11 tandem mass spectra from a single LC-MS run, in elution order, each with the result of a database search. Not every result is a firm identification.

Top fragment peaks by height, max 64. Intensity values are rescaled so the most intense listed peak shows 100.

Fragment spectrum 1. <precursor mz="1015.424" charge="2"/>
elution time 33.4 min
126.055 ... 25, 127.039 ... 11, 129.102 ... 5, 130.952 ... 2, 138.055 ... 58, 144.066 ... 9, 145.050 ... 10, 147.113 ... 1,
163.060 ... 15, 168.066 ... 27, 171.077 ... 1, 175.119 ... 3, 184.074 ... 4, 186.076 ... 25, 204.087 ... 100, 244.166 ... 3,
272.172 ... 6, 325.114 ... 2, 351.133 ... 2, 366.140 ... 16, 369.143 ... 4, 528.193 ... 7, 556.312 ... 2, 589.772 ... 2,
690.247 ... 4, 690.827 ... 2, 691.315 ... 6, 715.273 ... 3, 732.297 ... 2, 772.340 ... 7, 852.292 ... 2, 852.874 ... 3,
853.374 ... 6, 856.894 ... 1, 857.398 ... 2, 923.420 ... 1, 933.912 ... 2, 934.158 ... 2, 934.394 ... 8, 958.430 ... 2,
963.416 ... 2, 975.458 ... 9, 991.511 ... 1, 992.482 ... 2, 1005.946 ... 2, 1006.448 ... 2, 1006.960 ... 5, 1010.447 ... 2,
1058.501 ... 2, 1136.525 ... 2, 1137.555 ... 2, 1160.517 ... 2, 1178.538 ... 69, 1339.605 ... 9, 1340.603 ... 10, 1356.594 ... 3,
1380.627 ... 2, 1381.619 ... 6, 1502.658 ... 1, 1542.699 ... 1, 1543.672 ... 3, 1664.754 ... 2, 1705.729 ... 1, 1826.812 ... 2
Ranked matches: {"ADN(HexNAc2Hex4)GTC(cam)IPK": 0.90}
Modified residues: an N-glycan of composition HexNAc2Hex4 on N3 and carbamidomethylation on C6
Annotation: 129.10: y_1-H2O, 138.06: HexNAc fragment oxonium, 144.07: HexNAc fragment oxonium, 147.11: y_1, 168.07: HexNAc-2H2O oxonium, 186.08: HexNAc-H2O oxonium, 204.09: HexNAc oxonium, 244.17: y_2, 366.14: HexHexNAc oxonium, 528.19: Hex2HexNAc oxonium, 589.77: Y1^2, 691.32: Y2^2, 715.27: b_7-NH3, 732.30: b_7, 772.34: Y3^2, 853.37: Y4^2, 934.39: Y5^2, 975.46: Y0, 1178.54: Y1, 1381.62: Y2, 1543.67: Y3, 1705.73: Y4

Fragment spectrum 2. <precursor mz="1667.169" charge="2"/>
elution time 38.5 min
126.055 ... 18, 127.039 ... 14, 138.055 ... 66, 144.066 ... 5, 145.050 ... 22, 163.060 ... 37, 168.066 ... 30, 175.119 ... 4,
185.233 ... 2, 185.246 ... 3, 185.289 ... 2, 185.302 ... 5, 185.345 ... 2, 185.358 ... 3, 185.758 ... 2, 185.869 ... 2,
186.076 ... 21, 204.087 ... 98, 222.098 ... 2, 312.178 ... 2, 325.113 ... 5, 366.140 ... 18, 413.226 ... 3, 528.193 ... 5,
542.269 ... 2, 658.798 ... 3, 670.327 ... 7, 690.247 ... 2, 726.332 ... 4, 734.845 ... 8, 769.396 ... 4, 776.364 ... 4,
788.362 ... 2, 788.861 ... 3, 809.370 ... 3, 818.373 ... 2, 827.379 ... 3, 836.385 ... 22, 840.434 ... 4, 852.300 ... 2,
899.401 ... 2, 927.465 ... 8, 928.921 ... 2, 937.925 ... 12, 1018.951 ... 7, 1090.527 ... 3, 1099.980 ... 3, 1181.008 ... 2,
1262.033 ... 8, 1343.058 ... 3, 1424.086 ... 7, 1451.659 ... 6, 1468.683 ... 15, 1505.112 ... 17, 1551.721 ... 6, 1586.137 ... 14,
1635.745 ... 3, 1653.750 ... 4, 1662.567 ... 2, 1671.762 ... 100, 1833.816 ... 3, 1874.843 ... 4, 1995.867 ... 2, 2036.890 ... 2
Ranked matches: {"YTN(HexNAc2Hex9)YSAVQETHR": 0.90}
Modified residues: an N-glycan of composition HexNAc2Hex9 on N3
Annotation: 138.06: HexNAc fragment oxonium, 144.07: HexNAc fragment oxonium, 168.07: HexNAc-2H2O oxonium, 175.12: y_1, 186.08: HexNAc-H2O oxonium, 204.09: HexNAc oxonium, 312.18: y_2, 366.14: HexHexNAc oxonium, 413.23: y_3, 528.19: Hex2HexNAc oxonium, 542.27: y_4, 670.33: y_5, 734.85: Y0^2, 769.40: y_6, 836.39: Y1^2, 840.43: y_7, 927.47: y_8, 937.93: Y2^2, 1018.95: Y3^2, 1090.53: y_9, 1099.98: Y4^2, 1181.01: Y5^2, 1468.68: Y0, 1671.76: Y1, 1874.84: Y2, 2036.89: Y3

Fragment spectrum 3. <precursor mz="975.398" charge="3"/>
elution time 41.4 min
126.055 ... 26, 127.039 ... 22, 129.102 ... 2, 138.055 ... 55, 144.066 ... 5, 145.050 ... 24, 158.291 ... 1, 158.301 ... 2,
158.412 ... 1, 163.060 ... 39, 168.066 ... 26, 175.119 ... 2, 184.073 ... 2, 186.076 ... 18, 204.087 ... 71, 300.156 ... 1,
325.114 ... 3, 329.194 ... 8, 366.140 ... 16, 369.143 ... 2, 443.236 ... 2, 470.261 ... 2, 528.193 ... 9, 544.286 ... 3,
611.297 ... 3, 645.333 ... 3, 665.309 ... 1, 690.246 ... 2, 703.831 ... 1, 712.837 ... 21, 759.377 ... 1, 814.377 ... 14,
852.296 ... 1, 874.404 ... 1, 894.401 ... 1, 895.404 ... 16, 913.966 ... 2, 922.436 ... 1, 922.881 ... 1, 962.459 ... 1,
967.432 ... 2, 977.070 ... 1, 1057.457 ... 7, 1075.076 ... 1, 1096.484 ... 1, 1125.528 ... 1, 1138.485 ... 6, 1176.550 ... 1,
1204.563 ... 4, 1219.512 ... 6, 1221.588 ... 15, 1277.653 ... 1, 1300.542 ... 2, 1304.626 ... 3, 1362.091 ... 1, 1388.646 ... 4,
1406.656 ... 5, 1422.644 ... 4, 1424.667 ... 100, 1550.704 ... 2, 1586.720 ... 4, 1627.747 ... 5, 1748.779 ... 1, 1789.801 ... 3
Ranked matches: {"LGEYN(HexNAc2Hex8)TTNPGR": 0.90}
Modified residues: an N-glycan of composition HexNAc2Hex8 on N5
Annotation: 138.06: HexNAc fragment oxonium, 144.07: HexNAc fragment oxonium, 168.07: HexNAc-2H2O oxonium, 175.12: y_1, 186.08: HexNAc-H2O oxonium, 204.09: HexNAc oxonium, 300.16: b_3, 329.19: y_3, 366.14: HexHexNAc oxonium, 443.24: y_4, 528.19: Hex2HexNAc oxonium, 544.29: y_5, 611.30: Y0^2, 645.33: y_6, 712.84: Y1^2, 759.38: y_7, 814.38: Y2^2, 895.40: Y3^2, 922.44: y_8, 1057.46: Y5^2, 1221.59: Y0, 1424.67: Y1, 1627.75: Y2, 1789.80: Y3

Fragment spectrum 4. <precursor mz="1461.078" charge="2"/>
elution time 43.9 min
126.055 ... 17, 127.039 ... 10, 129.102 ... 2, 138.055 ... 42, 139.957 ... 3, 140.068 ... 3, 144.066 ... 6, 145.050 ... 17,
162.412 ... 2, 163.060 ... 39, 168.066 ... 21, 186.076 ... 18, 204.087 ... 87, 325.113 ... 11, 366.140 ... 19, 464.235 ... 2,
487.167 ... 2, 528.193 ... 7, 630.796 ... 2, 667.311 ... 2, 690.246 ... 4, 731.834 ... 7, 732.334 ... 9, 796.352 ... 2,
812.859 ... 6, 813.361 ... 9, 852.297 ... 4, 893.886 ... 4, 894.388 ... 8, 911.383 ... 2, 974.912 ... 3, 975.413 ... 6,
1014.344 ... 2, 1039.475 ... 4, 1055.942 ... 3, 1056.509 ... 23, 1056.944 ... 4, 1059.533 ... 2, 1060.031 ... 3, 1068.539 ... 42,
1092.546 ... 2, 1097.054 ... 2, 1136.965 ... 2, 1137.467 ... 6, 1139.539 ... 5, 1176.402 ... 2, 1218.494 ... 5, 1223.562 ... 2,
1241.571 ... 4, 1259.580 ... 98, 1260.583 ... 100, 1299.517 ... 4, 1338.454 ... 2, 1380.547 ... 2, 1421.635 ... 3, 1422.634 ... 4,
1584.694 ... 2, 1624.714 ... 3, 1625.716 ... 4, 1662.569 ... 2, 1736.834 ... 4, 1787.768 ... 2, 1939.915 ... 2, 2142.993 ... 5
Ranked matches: {"VFEQYEN(HexNAc2Hex9)K": 0.90}
Modified residues: an N-glycan of composition HexNAc2Hex9 on N7
Annotation: 129.10: y_1-H2O, 138.06: HexNAc fragment oxonium, 144.07: HexNAc fragment oxonium, 168.07: HexNAc-2H2O oxonium, 186.08: HexNAc-H2O oxonium, 204.09: HexNAc oxonium, 366.14: HexHexNAc oxonium, 528.19: Hex2HexNAc oxonium, 667.31: b_5, 731.83: Y2^2, 732.33: Y2^2 M+1, 796.35: b_6, 812.86: Y3^2, 813.36: Y3^2 M+1, 893.89: Y4^2, 974.91: Y5^2, 975.41: Y5^2 M+1, 1056.51: Y0, 1259.58: Y1, 1260.58: Y1 M+1, 1624.71: Y3, 1625.72: Y3 M+1

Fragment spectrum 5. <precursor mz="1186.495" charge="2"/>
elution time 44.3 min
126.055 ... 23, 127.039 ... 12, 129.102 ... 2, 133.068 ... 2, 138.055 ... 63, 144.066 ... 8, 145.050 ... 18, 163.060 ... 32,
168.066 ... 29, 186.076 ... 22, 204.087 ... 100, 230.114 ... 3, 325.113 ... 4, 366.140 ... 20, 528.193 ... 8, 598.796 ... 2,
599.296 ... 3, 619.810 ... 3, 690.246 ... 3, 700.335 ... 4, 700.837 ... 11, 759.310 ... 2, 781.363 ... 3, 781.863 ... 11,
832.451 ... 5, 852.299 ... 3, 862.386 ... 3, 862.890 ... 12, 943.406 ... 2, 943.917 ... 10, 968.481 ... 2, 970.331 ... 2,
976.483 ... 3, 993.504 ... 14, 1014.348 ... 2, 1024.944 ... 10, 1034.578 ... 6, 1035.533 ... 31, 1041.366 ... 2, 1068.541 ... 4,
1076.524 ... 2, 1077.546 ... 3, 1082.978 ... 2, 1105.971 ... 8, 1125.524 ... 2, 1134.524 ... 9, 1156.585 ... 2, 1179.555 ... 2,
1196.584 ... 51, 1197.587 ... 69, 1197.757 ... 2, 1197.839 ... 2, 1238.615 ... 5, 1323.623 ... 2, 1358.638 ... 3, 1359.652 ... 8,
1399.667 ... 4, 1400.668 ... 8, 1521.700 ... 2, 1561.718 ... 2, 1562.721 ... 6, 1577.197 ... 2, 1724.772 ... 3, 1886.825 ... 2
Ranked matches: none found

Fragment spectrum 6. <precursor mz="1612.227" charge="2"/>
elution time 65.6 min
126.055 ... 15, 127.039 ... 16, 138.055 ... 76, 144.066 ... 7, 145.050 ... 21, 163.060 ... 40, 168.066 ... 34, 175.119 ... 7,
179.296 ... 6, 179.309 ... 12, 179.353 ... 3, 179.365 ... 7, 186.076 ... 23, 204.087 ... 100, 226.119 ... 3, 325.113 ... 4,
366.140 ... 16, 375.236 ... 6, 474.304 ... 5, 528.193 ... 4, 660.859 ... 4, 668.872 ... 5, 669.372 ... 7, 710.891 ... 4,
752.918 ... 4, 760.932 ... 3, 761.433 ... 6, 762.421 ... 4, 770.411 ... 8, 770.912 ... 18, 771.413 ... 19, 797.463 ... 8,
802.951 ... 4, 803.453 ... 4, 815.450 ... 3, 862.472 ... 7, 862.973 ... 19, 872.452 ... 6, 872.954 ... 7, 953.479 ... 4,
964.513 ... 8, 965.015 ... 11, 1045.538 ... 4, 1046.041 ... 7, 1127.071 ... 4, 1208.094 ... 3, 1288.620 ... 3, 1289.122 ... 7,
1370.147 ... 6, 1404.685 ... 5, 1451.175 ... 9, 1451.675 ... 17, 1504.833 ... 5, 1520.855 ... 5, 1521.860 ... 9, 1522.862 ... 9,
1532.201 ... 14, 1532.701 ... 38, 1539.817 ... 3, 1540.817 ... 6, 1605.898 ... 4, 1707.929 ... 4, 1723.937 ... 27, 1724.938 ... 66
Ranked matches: {"IAPQTN(HexNAc2Hex8)VSHVVTVR": 0.90}
Modified residues: an N-glycan of composition HexNAc2Hex8 on N6
Annotation: 138.06: HexNAc fragment oxonium, 144.07: HexNAc fragment oxonium, 168.07: HexNAc-2H2O oxonium, 175.12: y_1, 186.08: HexNAc-H2O oxonium, 204.09: HexNAc oxonium, 226.12: internal PQ, 366.14: HexHexNAc oxonium, 375.24: y_3, 474.30: y_4, 528.19: Hex2HexNAc oxonium, 668.87: y_12^2, 669.37: y_12^2 M+1, 760.93: Y0^2, 761.43: Y0^2 M+1, 797.46: y_7, 862.47: Y1^2, 1520.86: Y0, 1723.94: Y1

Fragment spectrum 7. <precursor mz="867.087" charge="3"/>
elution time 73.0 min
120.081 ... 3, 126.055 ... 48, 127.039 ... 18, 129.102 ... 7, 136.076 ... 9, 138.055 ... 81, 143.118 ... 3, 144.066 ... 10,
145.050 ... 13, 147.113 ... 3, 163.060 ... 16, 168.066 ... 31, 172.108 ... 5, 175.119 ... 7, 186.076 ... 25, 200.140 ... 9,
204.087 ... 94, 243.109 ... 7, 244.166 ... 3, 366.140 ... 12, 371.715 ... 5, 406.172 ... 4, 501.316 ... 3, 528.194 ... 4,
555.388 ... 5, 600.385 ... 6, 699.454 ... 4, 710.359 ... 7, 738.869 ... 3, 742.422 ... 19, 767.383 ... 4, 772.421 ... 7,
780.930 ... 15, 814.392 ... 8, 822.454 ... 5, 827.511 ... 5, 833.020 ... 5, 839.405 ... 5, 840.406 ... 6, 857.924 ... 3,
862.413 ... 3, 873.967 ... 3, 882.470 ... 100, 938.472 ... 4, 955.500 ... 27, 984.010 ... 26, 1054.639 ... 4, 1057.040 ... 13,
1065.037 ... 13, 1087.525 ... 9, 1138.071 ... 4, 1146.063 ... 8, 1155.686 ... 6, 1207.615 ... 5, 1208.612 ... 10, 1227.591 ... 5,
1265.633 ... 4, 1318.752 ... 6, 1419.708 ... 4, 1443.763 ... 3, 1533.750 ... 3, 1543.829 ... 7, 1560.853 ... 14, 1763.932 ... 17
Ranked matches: not identified

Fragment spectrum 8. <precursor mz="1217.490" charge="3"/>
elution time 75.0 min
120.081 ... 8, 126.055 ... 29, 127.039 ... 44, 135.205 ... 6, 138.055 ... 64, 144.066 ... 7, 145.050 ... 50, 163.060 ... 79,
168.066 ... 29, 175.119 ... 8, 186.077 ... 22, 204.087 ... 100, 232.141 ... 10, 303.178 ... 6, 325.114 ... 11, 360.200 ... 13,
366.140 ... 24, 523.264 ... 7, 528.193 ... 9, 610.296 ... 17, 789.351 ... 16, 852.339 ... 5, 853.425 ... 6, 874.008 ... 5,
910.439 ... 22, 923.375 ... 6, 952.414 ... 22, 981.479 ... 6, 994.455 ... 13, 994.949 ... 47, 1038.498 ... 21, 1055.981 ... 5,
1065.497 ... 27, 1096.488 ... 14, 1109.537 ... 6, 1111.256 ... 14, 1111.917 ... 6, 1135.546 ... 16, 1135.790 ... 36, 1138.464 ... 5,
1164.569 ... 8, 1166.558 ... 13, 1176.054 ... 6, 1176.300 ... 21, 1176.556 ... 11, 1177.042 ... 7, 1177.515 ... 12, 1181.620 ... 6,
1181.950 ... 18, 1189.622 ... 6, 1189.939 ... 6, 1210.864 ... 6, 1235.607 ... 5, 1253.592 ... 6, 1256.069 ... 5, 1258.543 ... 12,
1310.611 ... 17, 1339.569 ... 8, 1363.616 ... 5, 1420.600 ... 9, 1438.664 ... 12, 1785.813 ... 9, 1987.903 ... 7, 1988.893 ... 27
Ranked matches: unknown

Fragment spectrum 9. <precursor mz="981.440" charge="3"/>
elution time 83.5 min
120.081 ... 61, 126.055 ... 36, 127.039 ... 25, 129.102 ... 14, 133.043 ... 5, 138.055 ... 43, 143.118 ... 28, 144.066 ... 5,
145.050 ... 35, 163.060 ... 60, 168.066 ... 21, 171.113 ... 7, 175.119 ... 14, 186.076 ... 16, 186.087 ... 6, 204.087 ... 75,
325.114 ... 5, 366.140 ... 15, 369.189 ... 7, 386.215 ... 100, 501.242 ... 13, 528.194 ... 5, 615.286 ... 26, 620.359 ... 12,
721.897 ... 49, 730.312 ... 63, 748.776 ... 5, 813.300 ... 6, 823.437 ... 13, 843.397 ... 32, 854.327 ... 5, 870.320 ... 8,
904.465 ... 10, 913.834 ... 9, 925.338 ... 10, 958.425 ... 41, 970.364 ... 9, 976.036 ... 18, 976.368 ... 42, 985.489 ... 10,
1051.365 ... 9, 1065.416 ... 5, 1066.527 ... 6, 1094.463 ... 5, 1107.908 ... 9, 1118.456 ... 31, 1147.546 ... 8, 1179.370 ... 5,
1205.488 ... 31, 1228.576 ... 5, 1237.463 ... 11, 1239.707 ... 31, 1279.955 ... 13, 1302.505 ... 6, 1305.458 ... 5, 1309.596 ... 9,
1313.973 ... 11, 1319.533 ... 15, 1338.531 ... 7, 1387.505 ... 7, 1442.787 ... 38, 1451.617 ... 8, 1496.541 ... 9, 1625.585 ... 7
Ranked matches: no reliable match

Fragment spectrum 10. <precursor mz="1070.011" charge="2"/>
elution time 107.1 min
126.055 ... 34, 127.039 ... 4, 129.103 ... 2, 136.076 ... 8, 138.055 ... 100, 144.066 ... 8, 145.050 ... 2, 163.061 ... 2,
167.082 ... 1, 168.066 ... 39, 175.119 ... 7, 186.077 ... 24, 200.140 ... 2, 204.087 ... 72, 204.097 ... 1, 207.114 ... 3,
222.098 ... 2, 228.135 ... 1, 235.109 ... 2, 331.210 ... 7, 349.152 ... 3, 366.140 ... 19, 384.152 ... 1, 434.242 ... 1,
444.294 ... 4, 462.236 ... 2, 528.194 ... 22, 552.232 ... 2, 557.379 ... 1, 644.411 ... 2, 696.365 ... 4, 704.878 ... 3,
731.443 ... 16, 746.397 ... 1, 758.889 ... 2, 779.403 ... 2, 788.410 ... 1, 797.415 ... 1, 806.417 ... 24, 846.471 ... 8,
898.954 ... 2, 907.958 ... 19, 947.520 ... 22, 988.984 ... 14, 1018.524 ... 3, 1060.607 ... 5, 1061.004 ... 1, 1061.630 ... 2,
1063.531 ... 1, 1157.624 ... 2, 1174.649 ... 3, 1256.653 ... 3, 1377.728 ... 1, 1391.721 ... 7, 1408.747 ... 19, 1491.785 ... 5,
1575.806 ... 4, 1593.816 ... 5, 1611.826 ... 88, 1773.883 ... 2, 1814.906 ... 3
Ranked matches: {"YAN(HexNAc2Hex2)ITDSSIIGVR": 0.90}
Modified residues: an N-glycan of composition HexNAc2Hex2 on N3
Annotation: 136.08: imm. Y, 138.06: HexNAc fragment oxonium, 144.07: HexNAc fragment oxonium, 168.07: HexNAc-2H2O oxonium, 175.12: y_1, 186.08: HexNAc-H2O oxonium, 200.14: internal NI-CO, 204.09: HexNAc oxonium, 207.11: a_2, 228.14: internal NI, 235.11: b_2, 331.21: y_3, 349.15: b_3, 366.14: HexHexNAc oxonium, 434.24: a_4, 444.29: y_4, 462.24: b_4, 528.19: Hex2HexNAc oxonium, 557.38: y_5, 644.41: y_6, 704.88: Y0^2, 731.44: y_7, 806.42: Y1^2, 846.47: y_8, 907.96: Y2^2, 947.52: y_9, 988.98: Y3^2, 1060.61: y_10, 1157.62: y_11-NH3, 1174.65: y_11, 1408.75: Y0, 1611.83: Y1, 1814.91: Y2

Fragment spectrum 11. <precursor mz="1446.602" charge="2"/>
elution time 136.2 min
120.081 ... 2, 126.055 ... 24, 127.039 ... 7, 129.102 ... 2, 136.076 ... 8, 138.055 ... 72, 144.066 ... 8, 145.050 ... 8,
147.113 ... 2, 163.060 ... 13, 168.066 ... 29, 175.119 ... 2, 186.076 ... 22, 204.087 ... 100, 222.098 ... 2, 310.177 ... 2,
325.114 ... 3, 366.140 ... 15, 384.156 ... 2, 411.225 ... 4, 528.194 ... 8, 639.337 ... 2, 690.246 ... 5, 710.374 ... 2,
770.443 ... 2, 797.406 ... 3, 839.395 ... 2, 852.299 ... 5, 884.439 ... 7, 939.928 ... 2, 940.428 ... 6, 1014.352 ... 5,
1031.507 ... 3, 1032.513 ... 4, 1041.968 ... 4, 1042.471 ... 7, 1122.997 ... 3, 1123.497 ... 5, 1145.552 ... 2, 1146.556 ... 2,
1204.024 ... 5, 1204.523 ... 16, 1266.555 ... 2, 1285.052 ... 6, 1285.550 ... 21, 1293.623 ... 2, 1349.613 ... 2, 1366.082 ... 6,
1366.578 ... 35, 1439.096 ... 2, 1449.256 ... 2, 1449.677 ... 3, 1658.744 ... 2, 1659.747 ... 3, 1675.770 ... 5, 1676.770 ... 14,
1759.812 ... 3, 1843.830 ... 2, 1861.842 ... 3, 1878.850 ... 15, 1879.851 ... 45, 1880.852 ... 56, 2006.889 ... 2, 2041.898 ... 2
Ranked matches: {"YGYFN(HexNAc2Hex5)FSSAEVTYK": 0.90}
Modified residues: an N-glycan of composition HexNAc2Hex5 on N5
Annotation: 120.08: imm. F, 129.10: y_1-H2O, 136.08: imm. Y, 138.06: HexNAc fragment oxonium, 144.07: HexNAc fragment oxonium, 147.11: y_1, 168.07: HexNAc-2H2O oxonium, 186.08: HexNAc-H2O oxonium, 204.09: HexNAc oxonium, 310.18: y_2, 366.14: HexHexNAc oxonium, 384.16: b_3, 411.23: y_3, 528.19: Hex2HexNAc oxonium, 639.34: y_5, 710.37: y_6, 797.41: y_7, 884.44: y_8, 939.93: Y1^2, 1031.51: y_9, 1032.51: y_9 M+1, 1145.55: y_10, 1146.56: y_10 M+1, 1675.77: Y0, 1878.85: Y1

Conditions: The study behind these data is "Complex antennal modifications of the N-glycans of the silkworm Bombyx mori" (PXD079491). The sample was sourced from Bombyx mori. The study characterises the N-glycome and N-glycoproteome of the silkworm Bombyx mori larvae and pupae, including virus-susceptible and virus-resistant strains, and finds glucuronylated and phosphorylcholine-modified glycans. The deposited run is a HILIC-enriched tryptic glycopeptide sample used to identify which proteins carry these glycans. Protease: trypsin. Acquisition: HCD on Q Exactive HF.